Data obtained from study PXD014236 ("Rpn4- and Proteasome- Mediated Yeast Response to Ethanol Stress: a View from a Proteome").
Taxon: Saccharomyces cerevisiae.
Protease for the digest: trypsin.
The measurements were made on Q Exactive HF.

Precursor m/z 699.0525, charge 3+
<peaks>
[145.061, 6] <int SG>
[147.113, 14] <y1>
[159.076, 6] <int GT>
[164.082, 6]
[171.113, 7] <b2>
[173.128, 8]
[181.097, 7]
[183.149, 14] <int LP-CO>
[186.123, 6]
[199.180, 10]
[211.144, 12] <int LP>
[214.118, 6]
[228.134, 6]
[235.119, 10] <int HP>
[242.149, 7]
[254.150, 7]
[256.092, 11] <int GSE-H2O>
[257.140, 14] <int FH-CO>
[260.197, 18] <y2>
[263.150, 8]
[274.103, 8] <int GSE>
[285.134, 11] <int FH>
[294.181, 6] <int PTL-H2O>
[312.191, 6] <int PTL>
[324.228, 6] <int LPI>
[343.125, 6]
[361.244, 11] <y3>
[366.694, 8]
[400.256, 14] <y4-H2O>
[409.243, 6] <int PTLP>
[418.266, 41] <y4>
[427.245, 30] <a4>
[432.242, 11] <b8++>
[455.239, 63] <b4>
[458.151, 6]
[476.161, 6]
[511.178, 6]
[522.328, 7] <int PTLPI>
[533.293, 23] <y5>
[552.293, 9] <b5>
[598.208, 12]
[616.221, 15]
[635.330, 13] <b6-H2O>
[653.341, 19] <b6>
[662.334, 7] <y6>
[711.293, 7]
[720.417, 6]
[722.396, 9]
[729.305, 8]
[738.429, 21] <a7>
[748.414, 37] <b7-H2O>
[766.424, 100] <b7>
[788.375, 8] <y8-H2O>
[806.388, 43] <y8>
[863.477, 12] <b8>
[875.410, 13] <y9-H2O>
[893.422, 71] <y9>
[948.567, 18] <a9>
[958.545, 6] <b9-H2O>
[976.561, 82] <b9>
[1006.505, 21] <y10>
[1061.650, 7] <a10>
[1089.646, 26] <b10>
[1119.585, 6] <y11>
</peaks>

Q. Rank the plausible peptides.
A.
1. AVFHPTLPIIISGSEDGTLK - 99%

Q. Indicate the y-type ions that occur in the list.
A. y1, y2, y3, y4, y5, y6, y8, y9, y10 and y11.

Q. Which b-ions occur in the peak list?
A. b2, b4, b5, b6, b7, b8, b9 and b10.

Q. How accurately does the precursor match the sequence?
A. Calculated m/z: 699.0526; error: -0.2 ppm.

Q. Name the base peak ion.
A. The ion at m/z 766.424 is b7, corresponding to the first 7 residues (AVFHPTL), charge 1+.